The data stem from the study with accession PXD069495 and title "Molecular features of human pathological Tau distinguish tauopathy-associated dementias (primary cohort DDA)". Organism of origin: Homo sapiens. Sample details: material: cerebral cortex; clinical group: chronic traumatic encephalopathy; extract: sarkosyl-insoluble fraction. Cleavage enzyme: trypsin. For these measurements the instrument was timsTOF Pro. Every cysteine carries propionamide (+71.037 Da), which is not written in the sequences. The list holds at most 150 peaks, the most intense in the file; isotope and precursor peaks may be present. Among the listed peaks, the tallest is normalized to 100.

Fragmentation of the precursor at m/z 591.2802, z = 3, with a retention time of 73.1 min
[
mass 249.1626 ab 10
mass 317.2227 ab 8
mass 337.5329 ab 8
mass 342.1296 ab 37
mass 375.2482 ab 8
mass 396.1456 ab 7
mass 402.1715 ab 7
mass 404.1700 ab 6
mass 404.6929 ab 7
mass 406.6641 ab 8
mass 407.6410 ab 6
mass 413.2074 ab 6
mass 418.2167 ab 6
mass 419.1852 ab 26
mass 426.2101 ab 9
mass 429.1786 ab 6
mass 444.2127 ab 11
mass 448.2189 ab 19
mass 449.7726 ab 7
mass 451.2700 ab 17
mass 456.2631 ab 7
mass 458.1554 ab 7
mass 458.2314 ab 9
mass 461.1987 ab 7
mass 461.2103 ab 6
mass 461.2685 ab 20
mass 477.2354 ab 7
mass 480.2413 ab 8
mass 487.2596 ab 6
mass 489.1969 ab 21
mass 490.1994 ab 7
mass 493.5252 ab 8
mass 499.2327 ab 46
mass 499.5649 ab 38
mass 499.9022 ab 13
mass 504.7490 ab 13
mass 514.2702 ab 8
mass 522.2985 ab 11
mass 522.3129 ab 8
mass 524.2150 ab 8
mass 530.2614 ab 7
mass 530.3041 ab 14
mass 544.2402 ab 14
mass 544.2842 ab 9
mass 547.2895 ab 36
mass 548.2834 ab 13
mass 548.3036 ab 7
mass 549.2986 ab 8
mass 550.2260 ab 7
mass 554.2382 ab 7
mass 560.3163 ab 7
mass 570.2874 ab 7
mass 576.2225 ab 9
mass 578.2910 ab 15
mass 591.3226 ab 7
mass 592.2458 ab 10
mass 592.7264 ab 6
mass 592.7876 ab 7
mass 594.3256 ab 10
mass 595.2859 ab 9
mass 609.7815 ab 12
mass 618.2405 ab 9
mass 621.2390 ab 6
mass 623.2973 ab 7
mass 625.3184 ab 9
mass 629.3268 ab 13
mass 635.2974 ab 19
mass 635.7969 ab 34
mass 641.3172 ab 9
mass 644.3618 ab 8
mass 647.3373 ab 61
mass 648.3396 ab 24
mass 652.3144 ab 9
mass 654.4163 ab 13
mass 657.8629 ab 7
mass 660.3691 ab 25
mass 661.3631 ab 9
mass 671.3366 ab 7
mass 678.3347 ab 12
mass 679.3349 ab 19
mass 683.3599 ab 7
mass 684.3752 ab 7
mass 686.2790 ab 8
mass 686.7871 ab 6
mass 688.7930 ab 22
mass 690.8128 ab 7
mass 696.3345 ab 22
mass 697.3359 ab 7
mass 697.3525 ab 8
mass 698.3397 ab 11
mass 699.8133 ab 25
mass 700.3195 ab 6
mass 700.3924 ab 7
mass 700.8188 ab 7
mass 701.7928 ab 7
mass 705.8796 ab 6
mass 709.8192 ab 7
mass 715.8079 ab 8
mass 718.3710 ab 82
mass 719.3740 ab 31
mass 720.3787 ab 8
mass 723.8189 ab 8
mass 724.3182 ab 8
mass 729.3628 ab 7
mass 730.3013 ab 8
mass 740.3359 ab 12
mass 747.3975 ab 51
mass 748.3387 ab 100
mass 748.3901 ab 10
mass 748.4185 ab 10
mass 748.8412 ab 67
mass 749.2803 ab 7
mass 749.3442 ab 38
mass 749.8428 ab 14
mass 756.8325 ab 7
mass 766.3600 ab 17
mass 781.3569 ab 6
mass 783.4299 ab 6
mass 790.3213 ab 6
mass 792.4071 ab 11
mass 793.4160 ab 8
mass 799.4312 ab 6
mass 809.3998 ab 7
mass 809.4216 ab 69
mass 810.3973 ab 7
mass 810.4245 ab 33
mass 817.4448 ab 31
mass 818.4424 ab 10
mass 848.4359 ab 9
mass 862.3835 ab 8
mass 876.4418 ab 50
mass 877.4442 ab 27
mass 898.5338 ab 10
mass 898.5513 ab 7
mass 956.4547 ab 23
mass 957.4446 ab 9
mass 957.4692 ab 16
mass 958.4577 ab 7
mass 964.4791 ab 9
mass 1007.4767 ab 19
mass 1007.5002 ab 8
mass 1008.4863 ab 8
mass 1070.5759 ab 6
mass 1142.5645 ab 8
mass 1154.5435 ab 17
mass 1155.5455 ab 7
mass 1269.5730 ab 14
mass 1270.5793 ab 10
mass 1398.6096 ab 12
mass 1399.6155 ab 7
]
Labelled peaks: 748.3387 = y12^2, 748.8412 = y12^2 13C, 747.3975 = y6, 876.4418 = y7, 749.3442 = y12^2 13C2, 342.1296 = PED internal, 547.2895 = y4, 877.4442 = y7 13C, 419.1852 = y3, 660.3691 = y5, 699.8133 = y11^2, 489.1969 = PEDF internal, 635.2974 = y10^2, 1007.4767 = y8, 1154.5435 = y9, 1269.5730 = y10, 749.8428 = y12^2 13C3, 1398.6096 = y11, 249.1626 = a2, 1270.5793 = y10 13C, 1008.4863 = y8 13C, 490.1994 = PEDF internal 13C, 700.8188 = y11^2 13C2, 530.2614 = y4-NH3, 749.2803 = PEDFME internal, 1155.5455 = y9 13C, 690.8128 = y11-H2O^2, 1399.6155 = y11 13C, 700.3195 = y11^2 13C
Candidates:
  YLPEDFMESLKEDR (prob. 0.99)
Elemental formula: C78H118N18O27S
Mass error: +3.0 ppm
Bond coverage: 10 of 13
From protein: Protein-tyrosine kinase 2-beta (PTK2B, Q14289)
Protein's organism: Homo sapiens
Observed mass: 1770.819 Da